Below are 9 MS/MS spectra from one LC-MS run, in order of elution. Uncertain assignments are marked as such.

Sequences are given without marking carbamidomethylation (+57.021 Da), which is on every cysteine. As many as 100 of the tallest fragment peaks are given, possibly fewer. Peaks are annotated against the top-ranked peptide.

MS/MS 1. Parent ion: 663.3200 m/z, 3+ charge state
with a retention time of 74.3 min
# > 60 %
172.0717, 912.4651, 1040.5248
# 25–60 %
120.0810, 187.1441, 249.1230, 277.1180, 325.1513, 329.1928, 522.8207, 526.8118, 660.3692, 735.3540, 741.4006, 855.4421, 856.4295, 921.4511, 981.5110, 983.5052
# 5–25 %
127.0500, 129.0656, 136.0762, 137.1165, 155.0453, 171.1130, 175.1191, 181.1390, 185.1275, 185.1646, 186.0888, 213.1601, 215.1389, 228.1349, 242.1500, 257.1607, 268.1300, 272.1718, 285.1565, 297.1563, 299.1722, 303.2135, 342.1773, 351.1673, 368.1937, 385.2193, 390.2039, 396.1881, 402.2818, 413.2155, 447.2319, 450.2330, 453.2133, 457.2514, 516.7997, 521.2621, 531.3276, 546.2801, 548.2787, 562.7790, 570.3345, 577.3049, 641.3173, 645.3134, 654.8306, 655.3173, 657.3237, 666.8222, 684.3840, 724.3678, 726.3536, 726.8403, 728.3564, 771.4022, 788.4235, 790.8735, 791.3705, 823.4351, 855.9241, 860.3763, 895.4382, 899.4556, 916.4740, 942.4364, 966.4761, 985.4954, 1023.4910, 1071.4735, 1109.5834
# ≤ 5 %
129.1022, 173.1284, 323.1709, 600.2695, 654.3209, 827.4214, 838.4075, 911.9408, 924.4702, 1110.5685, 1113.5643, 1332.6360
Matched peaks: {"Imm-F": 120.08, "y1-H2O": 129.10, "a2": 249.12, "y4-H2O++": 257.16, "b2": 277.12, "y2": 303.21, "internal-EVR": 385.22, "b3": 390.20, "y3": 402.28, "y7-NH3++": 450.23, "y4": 531.33, "b10++": 600.27, "b5": 655.32, "y5": 660.37, "y11++": 666.82, "y12-H2O++": 726.35, "y12-NH3++": 726.84, "y12++": 735.35, "y6-NH3": 771.40, "y6": 788.42, "y13-NH3++": 790.87, "y13-NH3++ M+1": 791.37, "y14++": 855.92, "y14++ M+1": 856.43, "y7-NH3": 899.46, "y15-NH3++": 911.94, "y7": 916.47, "b8": 942.44, "b9": 1071.47, "y11": 1332.64}
Proposed peptide: FELQHGTEEQQEEVRK as its M+1 isotope (fairly high, 90%)
Elemental formula: C84H131N25O31

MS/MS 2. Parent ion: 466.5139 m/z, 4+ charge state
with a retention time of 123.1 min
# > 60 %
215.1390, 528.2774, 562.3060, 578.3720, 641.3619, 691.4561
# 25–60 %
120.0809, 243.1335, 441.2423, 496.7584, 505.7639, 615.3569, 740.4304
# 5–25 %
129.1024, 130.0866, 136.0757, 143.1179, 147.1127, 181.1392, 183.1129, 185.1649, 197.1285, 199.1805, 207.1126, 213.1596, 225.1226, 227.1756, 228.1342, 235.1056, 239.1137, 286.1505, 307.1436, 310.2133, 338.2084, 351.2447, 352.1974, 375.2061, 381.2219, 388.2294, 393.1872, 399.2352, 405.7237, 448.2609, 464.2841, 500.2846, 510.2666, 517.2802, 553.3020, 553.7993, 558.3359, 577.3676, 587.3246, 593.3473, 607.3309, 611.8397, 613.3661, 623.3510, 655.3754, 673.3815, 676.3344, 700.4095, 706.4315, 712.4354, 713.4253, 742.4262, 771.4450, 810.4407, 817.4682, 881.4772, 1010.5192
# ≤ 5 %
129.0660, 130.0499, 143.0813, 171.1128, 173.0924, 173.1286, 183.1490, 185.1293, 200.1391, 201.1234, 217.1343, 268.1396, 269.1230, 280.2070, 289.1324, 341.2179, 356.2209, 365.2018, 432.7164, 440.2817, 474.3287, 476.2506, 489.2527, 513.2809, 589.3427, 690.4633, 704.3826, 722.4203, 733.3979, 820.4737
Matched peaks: {"y1-H2O": 129.10, "y1-NH3": 130.09, "y1": 147.11, "internal-LV-CO": 185.16, "internal-LV": 213.16, "internal-LE-CO": 215.14, "internal-LE-H2O": 225.12, "internal-LE": 243.13, "b2-H2O": 268.14, "b2-NH3": 269.12, "b2": 286.15, "y2-H2O": 289.13, "y2": 307.14, "internal-LEL-H2O": 338.21, "internal-LEL": 356.22, "internal-AHR": 365.20, "y9+++": 375.21, "b3-H2O": 381.22, "b3": 399.24, "y6++": 405.72, "y7++": 441.24, "y8-H2O++": 496.76, "a4": 500.28, "y8++": 505.76, "b4-H2O": 510.27, "y4": 517.28, "b4": 528.28, "y9-H2O++": 553.30, "y9-H2O++ M+1": 553.80, "y9++": 562.31, "y10++": 611.84, "a5": 613.37, "b5-H2O": 623.35, "b5": 641.36, "y5": 673.38, "a6": 712.44, "b6": 740.43, "y6": 810.44, "y7": 881.48, "y8": 1010.52}
Proposed peptide: ERLELVLEAHRPICK (high, 99%)
Elemental formula: C81H139N25O23S | Error: +3.7 ppm

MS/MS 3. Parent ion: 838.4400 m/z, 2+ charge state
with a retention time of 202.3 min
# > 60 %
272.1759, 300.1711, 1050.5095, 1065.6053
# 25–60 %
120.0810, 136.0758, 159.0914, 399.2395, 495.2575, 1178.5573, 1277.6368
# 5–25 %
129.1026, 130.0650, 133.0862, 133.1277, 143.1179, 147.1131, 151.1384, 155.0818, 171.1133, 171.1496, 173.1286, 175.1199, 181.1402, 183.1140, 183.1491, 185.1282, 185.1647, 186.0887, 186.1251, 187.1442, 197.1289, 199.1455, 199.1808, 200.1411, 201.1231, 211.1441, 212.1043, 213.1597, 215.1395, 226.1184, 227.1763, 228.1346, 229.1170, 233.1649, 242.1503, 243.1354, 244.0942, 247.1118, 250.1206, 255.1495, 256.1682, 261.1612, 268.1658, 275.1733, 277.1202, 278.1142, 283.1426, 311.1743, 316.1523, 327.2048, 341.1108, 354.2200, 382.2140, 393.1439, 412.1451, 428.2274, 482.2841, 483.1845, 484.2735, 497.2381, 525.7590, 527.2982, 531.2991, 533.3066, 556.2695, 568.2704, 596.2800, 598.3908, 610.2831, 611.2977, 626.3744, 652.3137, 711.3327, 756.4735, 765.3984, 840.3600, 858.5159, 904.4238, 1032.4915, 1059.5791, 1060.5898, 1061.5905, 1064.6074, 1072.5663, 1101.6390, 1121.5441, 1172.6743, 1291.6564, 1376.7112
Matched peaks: {"y1-H2O": 129.10, "Imm-Y": 136.08, "y1": 147.11, "Imm-W": 159.09, "internal-VV-CO": 171.15, "internal-PL-CO": 183.15, "internal-LV-CO": 185.16, "internal-VV": 199.15, "internal-PL": 211.14, "internal-LV": 213.16, "internal-LE-CO": 215.14, "internal-GAP": 226.12, "internal-VGA": 228.13, "internal-LE": 243.14, "internal-VVG": 256.17, "a2": 272.18, "y2": 275.17, "b2": 300.17, "internal-VVGA": 327.20, "b3": 399.24, "y4": 495.26, "y9++": 525.76, "y5": 610.28, "b6": 626.37, "y6": 711.33, "y9-H2O": 1032.49, "y9": 1050.51, "y10": 1121.54, "y11": 1178.56, "y12": 1277.64, "y13": 1376.71}
Proposed peptide: WLVVGAPLETN[+0.9840]GYQK (high, 99%)
Elemental formula: C78H118N18O23 | Error: +2.2 ppm

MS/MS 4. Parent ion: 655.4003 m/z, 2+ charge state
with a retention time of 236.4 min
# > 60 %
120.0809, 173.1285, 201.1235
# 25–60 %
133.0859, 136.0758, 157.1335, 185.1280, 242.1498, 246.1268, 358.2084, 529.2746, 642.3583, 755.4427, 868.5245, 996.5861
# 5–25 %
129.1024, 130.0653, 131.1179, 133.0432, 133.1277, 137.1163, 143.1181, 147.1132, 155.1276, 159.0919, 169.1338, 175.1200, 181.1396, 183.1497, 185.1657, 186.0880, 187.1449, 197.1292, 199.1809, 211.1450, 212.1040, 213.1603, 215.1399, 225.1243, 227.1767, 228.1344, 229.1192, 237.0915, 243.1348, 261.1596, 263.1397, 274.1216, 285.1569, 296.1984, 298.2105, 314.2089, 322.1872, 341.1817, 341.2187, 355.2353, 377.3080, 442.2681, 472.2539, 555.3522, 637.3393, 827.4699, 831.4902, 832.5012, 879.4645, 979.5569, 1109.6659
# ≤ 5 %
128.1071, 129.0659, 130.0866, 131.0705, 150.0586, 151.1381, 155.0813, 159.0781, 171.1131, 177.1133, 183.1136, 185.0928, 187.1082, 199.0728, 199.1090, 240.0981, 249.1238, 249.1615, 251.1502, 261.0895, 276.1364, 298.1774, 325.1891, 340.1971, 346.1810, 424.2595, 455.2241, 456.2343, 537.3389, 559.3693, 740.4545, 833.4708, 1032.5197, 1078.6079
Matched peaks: {"y1-H2O": 129.10, "y1-NH3": 130.09, "y1": 147.11, "a2": 173.13, "b2-H2O": 183.11, "b2": 201.12, "y2": 261.16, "internal-LGN": 285.16, "b3-H2O": 296.20, "b3": 314.21, "y3-H2O": 340.20, "y3-NH3": 341.18, "internal-VLQ": 341.22, "internal-LQL": 355.24, "y3": 358.21, "b4-H2O": 424.26, "b4": 442.27, "y4-NH3": 455.22, "y4": 472.25, "y5": 529.27, "b5-H2O": 537.34, "b5": 555.35, "y6": 642.36, "y7": 755.44, "y8": 868.52, "y9-NH3": 979.56, "y9": 996.59, "y10": 1109.67}
Proposed peptide: TVLQLLLGNPNK (high, 99%)
Elemental formula: C59H104N16O17 | Error: +7.3 ppm

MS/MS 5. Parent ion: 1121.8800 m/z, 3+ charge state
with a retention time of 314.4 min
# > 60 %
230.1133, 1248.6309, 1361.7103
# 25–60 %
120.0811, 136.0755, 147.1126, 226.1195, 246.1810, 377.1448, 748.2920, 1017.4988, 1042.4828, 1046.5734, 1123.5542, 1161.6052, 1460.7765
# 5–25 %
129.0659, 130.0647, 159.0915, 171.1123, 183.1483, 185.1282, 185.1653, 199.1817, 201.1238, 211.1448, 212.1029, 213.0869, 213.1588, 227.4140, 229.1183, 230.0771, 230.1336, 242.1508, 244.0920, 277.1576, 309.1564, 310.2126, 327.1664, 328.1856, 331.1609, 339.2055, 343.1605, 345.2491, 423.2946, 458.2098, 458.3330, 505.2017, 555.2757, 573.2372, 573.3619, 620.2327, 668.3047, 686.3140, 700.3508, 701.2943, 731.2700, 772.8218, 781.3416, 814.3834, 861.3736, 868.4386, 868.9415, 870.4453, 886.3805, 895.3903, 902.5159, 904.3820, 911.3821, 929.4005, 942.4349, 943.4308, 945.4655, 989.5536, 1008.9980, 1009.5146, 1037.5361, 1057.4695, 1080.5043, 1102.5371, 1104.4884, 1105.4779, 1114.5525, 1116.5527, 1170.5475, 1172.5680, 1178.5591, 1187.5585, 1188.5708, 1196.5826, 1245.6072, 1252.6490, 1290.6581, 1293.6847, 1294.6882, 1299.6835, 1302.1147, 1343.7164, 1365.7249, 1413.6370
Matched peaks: {"Imm-F": 120.08, "y1": 147.11, "a2": 201.12, "b2": 229.12, "y2": 246.18, "internal-PQT-H2O": 309.16, "internal-PQT": 327.17, "internal-DLV": 328.19, "y3": 345.25, "internal-PQTM": 458.21, "y4": 458.33, "b5": 555.28, "internal-PQTMD": 573.24, "y5": 573.36, "b6-H2O": 668.30, "b6": 686.31, "internal-PQTMDQ": 701.29, "y8": 902.52, "b8-H2O": 911.38, "b8": 929.40, "y9": 989.55, "b9": 1042.48, "y10": 1046.57, "y11": 1161.61, "b10": 1170.55, "y12": 1248.63, "y13-H2O": 1343.72, "y13": 1361.71, "b12": 1413.64, "y14": 1460.78}
Proposed peptide: DLPQTMDQIQDQFN[+0.9840]DLVISDGSSLEDLVVK (low, 55%); DLPQTMDQIQDQFNDLVISDGSSLEDLVVK as its M+1 isotope (very low, 20%); DLPQTMDQIQDQ[+0.9840]FNDLVISDGSSLEDLVVK (very low, 15%)

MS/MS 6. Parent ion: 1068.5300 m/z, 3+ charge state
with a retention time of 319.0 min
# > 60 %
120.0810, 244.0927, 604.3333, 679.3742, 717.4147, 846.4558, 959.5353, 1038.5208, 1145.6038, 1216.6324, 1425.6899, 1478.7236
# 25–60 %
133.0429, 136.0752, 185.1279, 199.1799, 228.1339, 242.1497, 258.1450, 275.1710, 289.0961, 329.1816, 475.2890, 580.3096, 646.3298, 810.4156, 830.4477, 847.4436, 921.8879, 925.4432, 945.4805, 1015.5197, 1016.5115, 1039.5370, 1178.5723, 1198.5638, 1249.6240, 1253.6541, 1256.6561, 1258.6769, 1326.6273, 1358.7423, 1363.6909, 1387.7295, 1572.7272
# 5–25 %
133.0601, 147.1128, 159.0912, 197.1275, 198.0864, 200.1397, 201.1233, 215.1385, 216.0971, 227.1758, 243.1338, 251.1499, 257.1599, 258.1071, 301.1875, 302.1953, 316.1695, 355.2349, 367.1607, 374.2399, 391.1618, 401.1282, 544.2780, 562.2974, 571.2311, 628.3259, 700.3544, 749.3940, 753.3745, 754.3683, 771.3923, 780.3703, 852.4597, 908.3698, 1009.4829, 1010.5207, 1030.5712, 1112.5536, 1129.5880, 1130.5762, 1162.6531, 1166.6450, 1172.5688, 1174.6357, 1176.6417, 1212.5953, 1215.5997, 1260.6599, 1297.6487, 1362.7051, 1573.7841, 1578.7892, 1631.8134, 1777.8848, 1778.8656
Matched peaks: {"Imm-F": 120.08, "Imm-C(cam)": 133.04, "y1": 147.11, "internal-AL": 185.13, "internal-QV-CO": 200.14, "internal-SI": 201.12, "internal-EL-CO": 215.14, "internal-DQ-CO": 216.10, "internal-QV": 228.13, "internal-EL": 243.13, "internal-DQ": 244.09, "b2": 251.15, "y2-H2O": 257.16, "internal-QE": 258.11, "y2-NH3": 258.15, "y2": 275.17, "internal-CQ": 289.10, "internal-TVQ": 329.18, "y3": 374.24, "internal-FDQ": 391.16, "y4": 475.29, "b5-H2O": 562.30, "b5": 580.31, "y5": 604.33, "b6": 679.37, "y6": 717.41, "y13-H2O++": 749.39, "b7": 810.42, "y7": 846.46, "b8": 925.44, "y8": 959.54, "y9": 1030.57, "b9": 1038.52, "y19-H2O++": 1130.58, "y10": 1145.60, "b10": 1198.56, "y11": 1258.68, "b11": 1326.63, "y12": 1387.73, "b12": 1425.69, "y15": 1777.88}
Proposed peptide: IHESIVMDLCQVFDQELDALEIETVQK as its M+1 isotope (fairly high, 85%)
Elemental formula: C139H224N34O48S2

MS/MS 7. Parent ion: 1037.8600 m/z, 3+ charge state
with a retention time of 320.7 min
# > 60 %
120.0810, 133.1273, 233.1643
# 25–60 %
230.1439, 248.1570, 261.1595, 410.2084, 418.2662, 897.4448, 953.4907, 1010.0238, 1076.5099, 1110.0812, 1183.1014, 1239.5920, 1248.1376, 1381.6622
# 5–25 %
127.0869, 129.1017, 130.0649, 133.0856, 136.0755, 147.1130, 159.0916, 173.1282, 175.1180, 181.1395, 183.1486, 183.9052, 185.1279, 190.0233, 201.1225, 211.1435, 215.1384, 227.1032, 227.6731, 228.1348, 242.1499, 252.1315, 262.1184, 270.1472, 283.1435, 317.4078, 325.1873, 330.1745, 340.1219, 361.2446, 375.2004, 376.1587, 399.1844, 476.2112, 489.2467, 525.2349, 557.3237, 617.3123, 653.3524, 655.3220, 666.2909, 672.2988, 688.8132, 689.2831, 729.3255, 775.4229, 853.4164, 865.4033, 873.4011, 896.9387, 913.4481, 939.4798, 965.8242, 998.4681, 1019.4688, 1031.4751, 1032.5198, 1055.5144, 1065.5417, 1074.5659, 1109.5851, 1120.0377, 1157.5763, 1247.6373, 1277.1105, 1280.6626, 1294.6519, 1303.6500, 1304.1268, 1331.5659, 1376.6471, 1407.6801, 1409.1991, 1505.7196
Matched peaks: {"Imm-F": 120.08, "y1-H2O": 129.10, "Imm-Y": 136.08, "y1": 147.11, "a2": 233.16, "y2": 248.16, "b2": 261.16, "y3": 361.24, "b3": 375.20, "internal-FNN": 376.16, "internal-QEFA": 476.21, "b4": 489.25, "b5": 617.31, "y5": 653.35, "b6-NH3": 729.33, "y16++": 896.94, "y16++ M+1": 897.44, "y17++": 953.49, "y18++": 1010.02, "y19-NH3++": 1065.54, "y20++": 1109.59, "y20++ M+1": 1110.08, "y21++": 1183.10, "y22++": 1247.64, "y22++ M+1": 1248.14, "y12": 1407.68}
Proposed peptide: IFNNQEFAQLLAQSVNHGFEAVYELTK as its M+1 isotope (fairly high, 85%)
Elemental formula: C142H212N36O43

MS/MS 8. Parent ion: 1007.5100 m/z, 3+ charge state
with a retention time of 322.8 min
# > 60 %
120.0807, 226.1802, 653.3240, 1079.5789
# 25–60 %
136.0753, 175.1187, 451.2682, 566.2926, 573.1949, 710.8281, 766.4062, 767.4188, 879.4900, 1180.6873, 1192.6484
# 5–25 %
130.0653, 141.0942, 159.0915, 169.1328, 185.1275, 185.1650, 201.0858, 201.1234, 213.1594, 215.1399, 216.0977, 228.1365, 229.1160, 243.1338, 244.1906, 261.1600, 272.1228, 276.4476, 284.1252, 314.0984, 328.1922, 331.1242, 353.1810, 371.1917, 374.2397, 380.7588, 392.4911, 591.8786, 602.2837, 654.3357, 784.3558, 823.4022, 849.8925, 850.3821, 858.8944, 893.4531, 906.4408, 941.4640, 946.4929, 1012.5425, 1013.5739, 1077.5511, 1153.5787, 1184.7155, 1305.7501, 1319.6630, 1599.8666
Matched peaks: {"Imm-F": 120.08, "Imm-Y": 136.08, "y1": 175.12, "internal-LA": 185.13, "internal-AE": 201.09, "internal-LS": 201.12, "a2": 215.14, "b2": 243.13, "internal-FL": 261.16, "b3-H2O": 353.18, "b3": 371.19, "y3": 451.27, "y4": 566.29, "y5": 653.32, "b12++": 710.83, "y6": 766.41, "b13++": 784.36, "y7": 879.49, "b9": 1077.55, "y9": 1079.58, "y10": 1192.65, "y11": 1305.75, "y13": 1599.87}
Proposed peptide: IEQLHQEQANNDFFLLAELLSDYIR as its M+1 isotope (fairly high, 85%)
Elemental formula: C136H207N35O43

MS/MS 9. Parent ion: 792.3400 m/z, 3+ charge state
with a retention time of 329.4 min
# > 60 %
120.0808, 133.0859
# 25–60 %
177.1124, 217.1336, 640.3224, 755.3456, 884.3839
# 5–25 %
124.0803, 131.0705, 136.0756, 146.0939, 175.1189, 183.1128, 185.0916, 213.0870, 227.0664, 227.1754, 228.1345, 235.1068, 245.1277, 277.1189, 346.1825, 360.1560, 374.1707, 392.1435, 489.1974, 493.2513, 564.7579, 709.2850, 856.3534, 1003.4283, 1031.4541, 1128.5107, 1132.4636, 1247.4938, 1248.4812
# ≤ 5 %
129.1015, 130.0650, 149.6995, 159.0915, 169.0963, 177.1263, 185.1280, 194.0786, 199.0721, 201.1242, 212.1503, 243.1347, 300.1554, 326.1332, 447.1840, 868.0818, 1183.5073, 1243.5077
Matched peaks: {"Imm-F": 120.08, "y1": 175.12, "a2": 185.09, "b2": 213.09, "internal-PF-CO": 217.13, "internal-FS": 235.11, "internal-PF": 245.13, "internal-FE": 277.12, "y3": 346.18, "b3": 360.16, "internal-PFE": 374.17, "internal-FED": 392.14, "b4": 447.18, "internal-FEDP": 489.20, "y4": 493.25, "y9++": 564.76, "y5": 640.32, "b6": 709.29, "y6": 755.35, "b7": 856.35, "y7": 884.38, "b8": 1003.43, "y8": 1031.45, "y9": 1128.51, "b9": 1132.46, "b10": 1247.49}
Proposed peptide: DPFSFDFFEDPFEDFFGNR (high, 99%)
Elemental formula: C114H139N23O34 | Error: +5.3 ppm

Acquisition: The biological material was derived from Homo sapiens. The sample: strain: RPE-1; material: cells; time: 2 h chase. Digestion was done with trypsin. MS/MS fragmentation: HCD.